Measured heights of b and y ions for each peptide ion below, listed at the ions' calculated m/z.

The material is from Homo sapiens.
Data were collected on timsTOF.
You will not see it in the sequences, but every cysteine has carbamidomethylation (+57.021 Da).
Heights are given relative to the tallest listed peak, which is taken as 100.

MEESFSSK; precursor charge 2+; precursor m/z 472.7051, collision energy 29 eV
-----
m/z 234.145 intensiteit 33 [y2+]
m/z 261.090 intensiteit 30 [b2+]
m/z 321.177 intensiteit 61 [y3+]
m/z 390.133 intensiteit 4 [b3+]
m/z 468.245 intensiteit 8 [y4+]
m/z 555.277 intensiteit 27 [y5+]
m/z 684.320 intensiteit 100 [y6+]
m/z 813.362 intensiteit 76 [y7+]
-----

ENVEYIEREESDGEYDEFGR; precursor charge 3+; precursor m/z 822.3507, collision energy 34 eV
-----
m/z 343.161 intensiteit 76 [b3+]
m/z 379.209 intensiteit 95 [y3+]
m/z 393.674 intensiteit 74 [y6++]
m/z 472.204 intensiteit 55 [b4+]
m/z 486.707 intensiteit 81 [y8++]
m/z 508.251 intensiteit 59 [y4+]
m/z 623.278 intensiteit 61 [y5+]
m/z 635.267 intensiteit 22 [b5+]
m/z 689.810 intensiteit 89 [b11++]
m/z 747.323 intensiteit 100 [b12++]
m/z 786.342 intensiteit 60 [y6+]
m/z 794.829 intensiteit 65 [y13++]
m/z 840.355 intensiteit 75 [b14++]
m/z 859.350 intensiteit 67 [y14++]
m/z 915.384 intensiteit 30 [y7+]
m/z 915.892 intensiteit 88 [y15++]
m/z 972.406 intensiteit 23 [y8+]
m/z 997.424 intensiteit 95 [y16++]
m/z 1061.945 intensiteit 67 [y17++]
m/z 1087.433 intensiteit 30 [y9+]
m/z 1111.480 intensiteit 95 [y18++]
m/z 1174.465 intensiteit 50 [y10+]
m/z 1432.550 intensiteit 20 [y12+]
m/z 1679.703 intensiteit 71 [b14+]
-----

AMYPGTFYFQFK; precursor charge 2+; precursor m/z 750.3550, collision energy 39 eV
-----
m/z 294.181 intensiteit 43 [y2+]
m/z 422.240 intensiteit 67 [y3+]
m/z 569.308 intensiteit 100 [y4+]
m/z 732.372 intensiteit 49 [y5+]
m/z 879.440 intensiteit 5 [y6+]
m/z 980.488 intensiteit 26 [y7+]
m/z 1037.509 intensiteit 45 [y8+]
m/z 1134.562 intensiteit 26 [y9+]
-----

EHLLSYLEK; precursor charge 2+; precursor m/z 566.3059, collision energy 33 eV
-----
m/z 267.109 intensiteit 88 [b2+]
m/z 276.155 intensiteit 70 [y2+]
m/z 380.193 intensiteit 69 [b3+]
m/z 389.239 intensiteit 26 [y3+]
m/z 493.277 intensiteit 79 [b4+]
m/z 552.303 intensiteit 58 [y4+]
m/z 580.309 intensiteit 41 [b5+]
m/z 639.335 intensiteit 98 [y5+]
m/z 743.372 intensiteit 37 [b6+]
m/z 752.419 intensiteit 100 [y6+]
m/z 856.456 intensiteit 65 [b7+]
m/z 865.503 intensiteit 92 [y7+]
-----

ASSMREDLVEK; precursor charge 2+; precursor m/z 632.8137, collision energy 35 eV
-----
m/z 276.155 intensiteit 93 [y2+]
m/z 375.224 intensiteit 11 [y3+]
m/z 488.308 intensiteit 100 [y4+]
m/z 533.250 intensiteit 42 [b5+]
m/z 777.320 intensiteit 78 [b7+]
m/z 890.404 intensiteit 41 [b8+]
m/z 989.472 intensiteit 92 [b9+]
m/z 1118.515 intensiteit 36 [b10+]
-----

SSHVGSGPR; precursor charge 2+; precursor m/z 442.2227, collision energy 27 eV
-----
m/z 312.130 intensiteit 43 [b3+]
m/z 411.199 intensiteit 70 [b4+]
m/z 416.225 intensiteit 92 [y4+]
m/z 473.247 intensiteit 49 [y5+]
m/z 572.315 intensiteit 86 [y6+]
m/z 612.274 intensiteit 100 [b7+]
m/z 709.374 intensiteit 23 [y7+]
-----

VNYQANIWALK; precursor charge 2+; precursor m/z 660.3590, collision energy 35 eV
-----
m/z 331.234 intensiteit 30 [y3+]
m/z 377.182 intensiteit 29 [b3+]
m/z 505.241 intensiteit 36 [b4+]
m/z 517.313 intensiteit 56 [y4+]
m/z 576.278 intensiteit 34 [b5+]
m/z 630.397 intensiteit 38 [y5+]
m/z 744.440 intensiteit 44 [y6+]
m/z 815.477 intensiteit 100 [y7+]
m/z 943.536 intensiteit 22 [y8+]
m/z 989.484 intensiteit 31 [b8+]
m/z 1060.521 intensiteit 11 [b9+]
m/z 1106.599 intensiteit 22 [y9+]
-----

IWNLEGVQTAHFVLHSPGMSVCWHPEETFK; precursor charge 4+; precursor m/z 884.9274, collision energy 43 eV
-----
m/z 300.171 intensiteit 42 [b2+]
m/z 327.161 intensiteit 100 [y5++]
m/z 375.687 intensiteit 99 [y6++]
m/z 414.214 intensiteit 71 [b3+]
m/z 444.217 intensiteit 40 [y7++]
m/z 524.271 intensiteit 30 [y4+]
m/z 527.298 intensiteit 54 [b4+]
m/z 617.271 intensiteit 58 [y9++]
m/z 625.320 intensiteit 38 [b11++]
m/z 653.314 intensiteit 32 [y5+]
m/z 666.806 intensiteit 63 [y10++]
m/z 713.362 intensiteit 32 [b6+]
m/z 750.367 intensiteit 92 [y6+]
m/z 852.879 intensiteit 64 [y14++]
m/z 873.460 intensiteit 48 [b15++]
m/z 887.426 intensiteit 41 [y7+]
m/z 896.395 intensiteit 77 [y15++]
m/z 964.925 intensiteit 49 [y16++]
m/z 1071.001 intensiteit 94 [y18++]
m/z 1213.064 intensiteit 67 [y20++]
m/z 1232.599 intensiteit 20 [b22++]
m/z 1233.536 intensiteit 23 [y9+]
m/z 1550.677 intensiteit 42 [y12+]
-----

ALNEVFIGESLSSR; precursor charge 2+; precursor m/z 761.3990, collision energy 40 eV
-----
m/z 262.151 intensiteit 76 [y2+]
m/z 299.171 intensiteit 69 [b3+]
m/z 349.183 intensiteit 56 [y3+]
m/z 428.214 intensiteit 32 [b4+]
m/z 462.267 intensiteit 52 [y4+]
m/z 527.282 intensiteit 56 [b5+]
m/z 549.299 intensiteit 56 [y5+]
m/z 674.351 intensiteit 34 [b6+]
m/z 678.342 intensiteit 42 [y6+]
m/z 735.363 intensiteit 100 [y7+]
m/z 787.435 intensiteit 54 [b7+]
m/z 848.447 intensiteit 59 [y8+]
m/z 973.499 intensiteit 35 [b9+]
m/z 995.516 intensiteit 79 [y9+]
m/z 1094.584 intensiteit 49 [y10+]
m/z 1223.627 intensiteit 41 [y11+]
-----

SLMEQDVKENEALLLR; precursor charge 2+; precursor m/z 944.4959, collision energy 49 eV
-----
m/z 461.206 intensiteit 95 [b4+]
m/z 514.371 intensiteit 100 [y4+]
m/z 585.408 intensiteit 100 [y5+]
m/z 704.292 intensiteit 95 [b6+]
m/z 714.451 intensiteit 34 [y6+]
m/z 803.360 intensiteit 73 [b7+]
m/z 828.494 intensiteit 79 [y7+]
m/z 957.536 intensiteit 96 [y8+]
m/z 1060.498 intensiteit 99 [b9+]
m/z 1085.631 intensiteit 16 [y9+]
m/z 1184.700 intensiteit 70 [y10+]
-----

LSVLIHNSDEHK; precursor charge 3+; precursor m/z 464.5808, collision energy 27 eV
-----
m/z 284.172 intensiteit 53 [y2+]
m/z 300.192 intensiteit 29 [b3+]
m/z 413.214 intensiteit 24 [y3+]
m/z 413.276 intensiteit 35 [b4+]
m/z 433.691 intensiteit 100 [y7++]
m/z 490.233 intensiteit 64 [y8++]
m/z 528.241 intensiteit 21 [y4+]
m/z 546.775 intensiteit 57 [y9++]
m/z 596.309 intensiteit 32 [y10++]
m/z 615.273 intensiteit 36 [y5+]
m/z 639.826 intensiteit 80 [y11++]
m/z 729.316 intensiteit 36 [y6+]
m/z 866.375 intensiteit 56 [y7+]
m/z 979.459 intensiteit 71 [y8+]
m/z 1092.543 intensiteit 21 [y9+]
-----

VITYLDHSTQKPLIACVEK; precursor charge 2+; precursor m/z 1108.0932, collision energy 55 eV
-----
m/z 535.254 intensiteit 93 [y4+]
m/z 606.292 intensiteit 100 [y5+]
m/z 705.382 intensiteit 60 [b6+]
m/z 832.460 intensiteit 80 [y7+]
m/z 929.473 intensiteit 84 [b8+]
m/z 929.512 intensiteit 64 [y8+]
m/z 1030.520 intensiteit 65 [b9+]
m/z 1158.579 intensiteit 69 [b10+]
m/z 1185.666 intensiteit 11 [y10+]
m/z 1286.674 intensiteit 78 [b11+]
m/z 1383.727 intensiteit 61 [b12+]
-----

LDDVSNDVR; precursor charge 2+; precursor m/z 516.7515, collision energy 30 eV
-----
m/z 229.118 intensiteit 64 [b2+]
m/z 274.187 intensiteit 30 [y2+]
m/z 344.145 intensiteit 57 [b3+]
m/z 503.257 intensiteit 76 [y4+]
m/z 590.289 intensiteit 100 [y5+]
m/z 689.358 intensiteit 38 [y6+]
m/z 804.385 intensiteit 66 [y7+]
m/z 919.412 intensiteit 76 [y8+]
-----

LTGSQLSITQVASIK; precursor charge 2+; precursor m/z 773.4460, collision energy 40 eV
-----
m/z 359.193 intensiteit 24 [b4+]
m/z 487.251 intensiteit 100 [b5+]
m/z 600.335 intensiteit 83 [b6+]
m/z 645.393 intensiteit 51 [y6+]
m/z 746.441 intensiteit 13 [y7+]
m/z 859.525 intensiteit 95 [y8+]
m/z 946.557 intensiteit 41 [y9+]
m/z 1059.641 intensiteit 59 [y10+]
m/z 1187.699 intensiteit 24 [y11+]
m/z 1331.753 intensiteit 36 [y13+]
-----